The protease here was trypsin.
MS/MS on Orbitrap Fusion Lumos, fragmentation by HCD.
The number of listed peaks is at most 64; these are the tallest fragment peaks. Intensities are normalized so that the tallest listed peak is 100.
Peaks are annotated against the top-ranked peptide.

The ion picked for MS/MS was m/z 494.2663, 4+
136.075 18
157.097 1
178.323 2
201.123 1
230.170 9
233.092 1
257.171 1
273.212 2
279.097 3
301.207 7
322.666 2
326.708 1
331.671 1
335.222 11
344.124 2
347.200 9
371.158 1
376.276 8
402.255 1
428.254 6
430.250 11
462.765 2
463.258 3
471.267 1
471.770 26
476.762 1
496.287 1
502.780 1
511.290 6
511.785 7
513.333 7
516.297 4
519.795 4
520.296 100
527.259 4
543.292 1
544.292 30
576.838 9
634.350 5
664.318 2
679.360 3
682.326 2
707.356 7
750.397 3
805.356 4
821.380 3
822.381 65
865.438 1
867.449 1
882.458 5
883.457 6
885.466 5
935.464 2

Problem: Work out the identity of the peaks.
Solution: y1 = 376.28, y2 = 513.33, y2++ = 257.17, y3++ = 335.22, y5++ = 428.25, y6++ = 471.77, y7++ = 520.30, y7+++ = 347.20, y8++ = 576.84, y9++ = 634.35, b1 = 301.21, b2 = 430.25, b3 = 544.29, b4 = 707.36, b5 = 822.38, b6 = 935.46, y3-NH3++ = 326.71, y6-H2O++ = 462.77, y6-NH3++ = 463.26, y7-H2O++ = 511.29, y7-NH3++ = 511.79, b5-NH3 = 805.36, a1 = 273.21, a2 = 402.26, a3 = 516.30, a4 = 679.36, int(YD) = 279.10, int(PSAD) = 371.16, int(PSADR) = 527.26, int(PSADRH) = 664.32, imm(Y) = 136.08, cleaved tag = 230.17

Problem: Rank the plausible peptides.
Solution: (+229.16)-AENYDIPSADRHK(+229.16) (high)

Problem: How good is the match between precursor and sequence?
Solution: Expected m/z 494.2666; deviation -0.6 ppm.